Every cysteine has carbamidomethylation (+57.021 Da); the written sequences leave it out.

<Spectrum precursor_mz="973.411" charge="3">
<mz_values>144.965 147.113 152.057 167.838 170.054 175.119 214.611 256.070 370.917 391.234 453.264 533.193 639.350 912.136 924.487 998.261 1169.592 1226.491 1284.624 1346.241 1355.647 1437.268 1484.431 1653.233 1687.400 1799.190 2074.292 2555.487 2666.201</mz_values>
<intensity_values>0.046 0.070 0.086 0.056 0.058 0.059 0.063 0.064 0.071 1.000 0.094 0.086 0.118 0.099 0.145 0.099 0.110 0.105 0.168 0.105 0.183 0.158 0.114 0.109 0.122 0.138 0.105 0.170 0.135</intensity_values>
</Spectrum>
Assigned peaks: y1 = 147.113, y3 = 391.234, y5 = 639.350, y8 = 924.487, y11 = 1169.592, y12 = 1284.624, y13 = 1355.647
ID: NGAESASEGEGGDGNSGSADSSADGLTFPFK, 60%

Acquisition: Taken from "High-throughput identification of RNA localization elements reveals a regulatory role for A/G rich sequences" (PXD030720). Material from Mus musculus was analysed. Recorded for this sample: material: RNA pull-down eluate from differentiated neuronal cell lysate; extract: desthiobiotinylated RNA affinity purification. The protease used was trypsin. MS/MS acquired on Q Exactive HF. Peaks come from MaxQuant's processed lists, in which most multiply charged fragments are given as 1+.